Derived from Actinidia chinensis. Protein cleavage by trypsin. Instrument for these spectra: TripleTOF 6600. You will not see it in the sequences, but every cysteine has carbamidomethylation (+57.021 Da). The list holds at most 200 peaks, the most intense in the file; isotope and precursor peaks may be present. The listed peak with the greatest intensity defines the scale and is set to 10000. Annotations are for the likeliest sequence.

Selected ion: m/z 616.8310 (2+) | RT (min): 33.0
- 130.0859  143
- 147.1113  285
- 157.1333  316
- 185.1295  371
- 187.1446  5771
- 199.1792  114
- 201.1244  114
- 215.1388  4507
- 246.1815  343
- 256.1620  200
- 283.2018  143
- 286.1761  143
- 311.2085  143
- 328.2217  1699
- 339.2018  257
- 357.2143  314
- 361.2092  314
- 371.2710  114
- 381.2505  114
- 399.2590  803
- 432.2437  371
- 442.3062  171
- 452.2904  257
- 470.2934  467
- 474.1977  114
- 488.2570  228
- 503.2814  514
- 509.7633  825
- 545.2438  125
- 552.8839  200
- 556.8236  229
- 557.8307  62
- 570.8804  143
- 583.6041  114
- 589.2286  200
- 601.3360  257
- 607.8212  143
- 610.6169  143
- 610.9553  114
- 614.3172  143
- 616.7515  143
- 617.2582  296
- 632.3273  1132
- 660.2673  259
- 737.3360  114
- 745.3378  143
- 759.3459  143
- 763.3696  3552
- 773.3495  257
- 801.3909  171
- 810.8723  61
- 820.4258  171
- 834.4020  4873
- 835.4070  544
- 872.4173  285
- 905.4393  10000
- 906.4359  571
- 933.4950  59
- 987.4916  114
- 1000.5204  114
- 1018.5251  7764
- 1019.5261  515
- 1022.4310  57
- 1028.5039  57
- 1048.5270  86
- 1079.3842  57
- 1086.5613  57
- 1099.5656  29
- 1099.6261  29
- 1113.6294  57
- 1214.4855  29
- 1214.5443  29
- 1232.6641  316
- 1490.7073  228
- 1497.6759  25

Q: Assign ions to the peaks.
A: y1 (147.1113), y2 (246.1815), y3 (361.2092), y4 (432.2437), y5 (503.2814), y6 (632.3273), y7 (763.3696), y8 (834.4020), y9 (905.4393), y10 (1018.5251), y10^2 (509.7633), b2 (215.1388), b3 (328.2217), b4 (399.2590), b5 (470.2934), b6 (601.3360), b10 (987.4916), b11 (1086.5613), y1-NH3 (130.0859), y6-H2O (614.3172), y10-H2O (1000.5204), b4-H2O (381.2505), b5-H2O (452.2904), a2 (187.1446), precursor-H2O^2 (607.8212), internal IA-CO (157.1333), internal IA (185.1295), y8 iso1 (835.4070), y9 iso1 (906.4359), y10 iso1 (1019.5261)

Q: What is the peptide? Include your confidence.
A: TLIAAMEAADVK [99%]

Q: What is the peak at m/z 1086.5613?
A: The identity of the m/z 1086.5613 peak is b11: the first 11 residues (TLIAAMEAADV), charge 1+.

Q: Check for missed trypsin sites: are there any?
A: There are none.

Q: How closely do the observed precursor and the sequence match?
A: The error is -0.6 ppm, given a calculated m/z of 616.8314.

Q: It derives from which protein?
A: 60S ribosomal protein like (CEY00_Acc08755, A0A2R6R8M0), residues 69 to 80; it is shared, with other genes numbering 5.